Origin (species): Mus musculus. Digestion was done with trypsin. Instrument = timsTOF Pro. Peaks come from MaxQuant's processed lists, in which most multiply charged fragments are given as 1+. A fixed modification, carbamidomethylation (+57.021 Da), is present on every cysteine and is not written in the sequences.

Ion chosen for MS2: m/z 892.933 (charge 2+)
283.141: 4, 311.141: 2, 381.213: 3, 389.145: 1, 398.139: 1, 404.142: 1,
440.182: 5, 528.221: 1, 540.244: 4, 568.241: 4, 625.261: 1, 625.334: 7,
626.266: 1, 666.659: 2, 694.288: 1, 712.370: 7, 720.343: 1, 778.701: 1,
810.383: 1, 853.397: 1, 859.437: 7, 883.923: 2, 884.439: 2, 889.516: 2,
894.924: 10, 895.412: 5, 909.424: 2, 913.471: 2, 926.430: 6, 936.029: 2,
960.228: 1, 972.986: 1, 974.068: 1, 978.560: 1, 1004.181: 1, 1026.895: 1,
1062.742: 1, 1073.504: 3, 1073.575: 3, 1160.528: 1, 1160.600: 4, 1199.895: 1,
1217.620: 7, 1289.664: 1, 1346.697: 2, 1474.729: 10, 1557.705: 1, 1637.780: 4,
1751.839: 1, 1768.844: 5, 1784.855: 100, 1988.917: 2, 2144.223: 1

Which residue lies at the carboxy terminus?
Lysine (K).

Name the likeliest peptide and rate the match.
FYEGAGSK(hib)FSPFSFK - 90%

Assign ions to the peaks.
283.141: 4 a2, 311.141: 2 b2, 381.213: 3 y3, 389.145: 1 unknown, 398.139: 1 unknown, 404.142: 1 unknown,
440.182: 5 b3, 528.221: 1 unknown, 540.244: 4 a5, 568.241: 4 b5, 625.261: 1 b6, 625.334: 7 y5,
626.266: 1 unknown, 666.659: 2 unknown, 694.288: 1 b7-18, 712.370: 7 y6, 720.343: 1 unknown, 778.701: 1 unknown,
810.383: 1 y14-18^2, 853.397: 1 unknown, 859.437: 7 y7, 883.923: 2 precursor-18^2, 884.439: 2 unknown, 889.516: 2 unknown,
894.924: 10 unknown, 895.412: 5 unknown, 909.424: 2 unknown, 913.471: 2 unknown, 926.430: 6 b8, 936.029: 2 unknown,
960.228: 1 unknown, 972.986: 1 unknown, 974.068: 1 unknown, 978.560: 1 unknown, 1004.181: 1 unknown, 1026.895: 1 unknown,
1062.742: 1 unknown, 1073.504: 3 b9, 1073.575: 3 y8, 1160.528: 1 b10, 1160.600: 4 y9, 1199.895: 1 unknown,
1217.620: 7 y10, 1289.664: 1 unknown, 1346.697: 2 unknown, 1474.729: 10 y13, 1557.705: 1 unknown, 1637.780: 4 y14,
1751.839: 1 unknown, 1768.844: 5 unknown, 1784.855: 100 precursor, 1988.917: 2 unknown, 2144.223: 1 unknown

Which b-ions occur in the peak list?
b2, b3, b5, b6, b8, b9 and b10.

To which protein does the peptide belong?
V-type proton ATPase 116 kDa subunit a 4 (Atp6v0a4, Q920R6), residues 810 to 824.

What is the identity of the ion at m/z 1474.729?
The peak at m/z 1474.729 is assigned to y13, which represents the last 13 residues (EGAGSKFSPFSFK), charge 1+.

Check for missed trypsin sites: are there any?
There are none.